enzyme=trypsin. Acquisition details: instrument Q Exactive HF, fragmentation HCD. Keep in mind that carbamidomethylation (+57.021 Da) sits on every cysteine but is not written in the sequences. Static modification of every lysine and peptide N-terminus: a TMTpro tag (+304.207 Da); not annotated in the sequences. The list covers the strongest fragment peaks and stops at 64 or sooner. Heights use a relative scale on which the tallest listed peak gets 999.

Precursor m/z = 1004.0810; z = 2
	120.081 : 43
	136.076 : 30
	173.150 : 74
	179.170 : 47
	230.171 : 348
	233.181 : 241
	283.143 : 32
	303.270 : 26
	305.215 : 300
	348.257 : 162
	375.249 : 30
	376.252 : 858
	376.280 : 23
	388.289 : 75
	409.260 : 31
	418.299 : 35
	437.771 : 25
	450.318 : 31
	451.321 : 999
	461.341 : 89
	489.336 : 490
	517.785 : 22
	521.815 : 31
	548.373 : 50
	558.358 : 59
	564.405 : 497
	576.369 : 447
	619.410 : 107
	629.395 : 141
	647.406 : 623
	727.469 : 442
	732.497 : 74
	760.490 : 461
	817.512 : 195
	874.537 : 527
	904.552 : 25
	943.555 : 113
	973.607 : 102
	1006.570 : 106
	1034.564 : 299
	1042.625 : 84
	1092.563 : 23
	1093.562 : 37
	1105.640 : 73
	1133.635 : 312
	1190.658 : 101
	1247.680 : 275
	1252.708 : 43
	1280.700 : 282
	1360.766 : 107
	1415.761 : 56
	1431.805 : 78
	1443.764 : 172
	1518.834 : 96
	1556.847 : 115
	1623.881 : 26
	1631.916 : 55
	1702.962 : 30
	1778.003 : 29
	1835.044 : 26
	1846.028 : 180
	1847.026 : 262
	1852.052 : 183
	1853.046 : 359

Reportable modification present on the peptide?
No, none to report.

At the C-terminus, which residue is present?
Lysine, symbol K.

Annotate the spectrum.
m/z 451.32: y1+ +K
m/z 564.41: y2+ +L
m/z 727.47: y3+ +Y
m/z 973.61: y5+ +VF
m/z 1190.66: y7+ +GC
m/z 1247.68: y8+ +G
m/z 1360.77: y9+ +L
m/z 1431.81: y10+ +A
m/z 1518.83: y11+ +S
m/z 1631.92: y12+ +L
m/z 376.25: b1+ +A
m/z 489.34: b2+ +L
m/z 576.37: b3+ +S
m/z 647.41: b4+ +A
m/z 760.49: b5+ +L
m/z 817.51: b6+ +G
m/z 874.54: b7+ +G
m/z 1034.56: b8+ +C
m/z 1133.64: b9+ +V
m/z 1280.70: b10+ +F
m/z 1443.76: b11+ +Y
m/z 1556.85: b12+ +L
m/z 558.36: b3-H2O+
m/z 629.40: b4-H2O+
m/z 348.26: a1+
m/z 461.34: a2+
m/z 548.37: a3+
m/z 619.41: a4+
m/z 732.50: a5+
m/z 1006.57: a8+
m/z 1105.64: a9+
m/z 1252.71: a10+
m/z 1415.76: a11+
m/z 120.08: imm F
m/z 136.08: imm Y
m/z 305.22: tag ion

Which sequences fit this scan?
1. ALSALGGCVFYLK [99%]

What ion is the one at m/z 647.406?
m/z 647.406 represents b4+, namely the first 4 residues (ALSA), charge 1+.